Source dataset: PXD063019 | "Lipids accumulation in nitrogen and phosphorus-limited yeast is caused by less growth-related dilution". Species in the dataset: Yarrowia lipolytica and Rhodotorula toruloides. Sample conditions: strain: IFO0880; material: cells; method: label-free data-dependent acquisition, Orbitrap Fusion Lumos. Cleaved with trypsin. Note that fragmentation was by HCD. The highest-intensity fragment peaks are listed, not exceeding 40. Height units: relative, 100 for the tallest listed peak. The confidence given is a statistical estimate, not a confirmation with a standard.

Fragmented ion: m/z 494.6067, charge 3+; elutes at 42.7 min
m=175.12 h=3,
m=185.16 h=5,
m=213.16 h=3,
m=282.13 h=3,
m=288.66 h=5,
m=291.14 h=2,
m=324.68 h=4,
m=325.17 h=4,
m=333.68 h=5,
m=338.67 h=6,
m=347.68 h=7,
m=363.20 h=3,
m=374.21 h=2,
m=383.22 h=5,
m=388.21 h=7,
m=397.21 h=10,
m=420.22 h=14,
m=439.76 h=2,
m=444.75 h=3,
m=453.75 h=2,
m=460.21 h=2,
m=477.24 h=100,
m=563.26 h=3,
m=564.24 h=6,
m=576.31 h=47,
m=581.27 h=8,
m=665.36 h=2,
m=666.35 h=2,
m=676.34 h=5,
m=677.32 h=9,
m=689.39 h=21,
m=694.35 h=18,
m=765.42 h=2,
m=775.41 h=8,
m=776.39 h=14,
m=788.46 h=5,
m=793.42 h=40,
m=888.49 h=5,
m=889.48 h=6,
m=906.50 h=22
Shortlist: {"QSVHEIVLVGGSTR": 0.99}
Modified residues: none
Calculated mass: 1480.7998 Da
Precursor error: -1.0 ppm
Explained intensity: 94%
Observed mass: 1480.798 Da
Peak annotations: 477.24 (y5) | 576.31 (y6) | 793.42 (b7) | 906.50 (b8) | 689.39 (y7) | 694.35 (b6) | 420.22 (y4) | 776.39 (b7-NH3) | 397.21 (b7++) | 677.32 (b6-NH3) | 581.27 (b5) | 775.41 (b7-H2O) | 388.21 (b7-H2O++) | 347.68 (b6++) | 889.48 (b8-NH3) | 338.67 (b6-H2O++) | 564.24 (b5-NH3) | 676.34 (b6-H2O) | 185.16 (int(IV-CO)) | 288.66 (y6++) | 788.46 (y8) | 888.49 (b8-H2O) | 563.26 (b5-H2O) | 213.16 (int(IV)) | 175.12 (y1) | 282.13 (b5-H2O++) | 444.75 (b8-H2O++) | 363.20 (y3) | 460.21 (y5-NH3) | 453.75 (b8++) | 291.14 (b5++) | 666.35 (a6) | 765.42 (a7)